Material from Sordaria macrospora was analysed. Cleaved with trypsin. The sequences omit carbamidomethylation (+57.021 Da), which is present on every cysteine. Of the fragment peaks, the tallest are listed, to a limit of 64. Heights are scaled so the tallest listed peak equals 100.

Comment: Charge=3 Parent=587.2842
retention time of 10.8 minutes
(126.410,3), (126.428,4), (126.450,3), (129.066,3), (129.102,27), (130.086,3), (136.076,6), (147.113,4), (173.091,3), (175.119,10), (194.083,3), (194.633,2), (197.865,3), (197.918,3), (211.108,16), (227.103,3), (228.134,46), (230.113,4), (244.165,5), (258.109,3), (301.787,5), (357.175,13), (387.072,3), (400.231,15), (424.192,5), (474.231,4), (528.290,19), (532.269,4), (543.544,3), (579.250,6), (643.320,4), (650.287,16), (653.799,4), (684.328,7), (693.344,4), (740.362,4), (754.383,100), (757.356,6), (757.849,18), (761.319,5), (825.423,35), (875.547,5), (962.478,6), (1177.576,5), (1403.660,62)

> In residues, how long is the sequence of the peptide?
17 residues in total.

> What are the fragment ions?
int GA = 129.066, y1 = 175.119, b2-17 = 211.108, int EP = 227.103, b2 = 228.134, int QE-28 = 230.113, int QE = 258.109, b3 = 357.175, y3 = 400.231, y5 = 528.290, y10(2+) = 532.269, int PEGGTH = 579.250, y7 = 754.383, y15-18(2+) = 757.849, y8 = 825.423, y9 = 962.478, y12 = 1177.576, y14 = 1403.660

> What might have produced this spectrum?
VQEPEGGTHAPEGAPQR
Match confidence: 99%
Alternatives: -

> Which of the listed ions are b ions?
b2 and b3.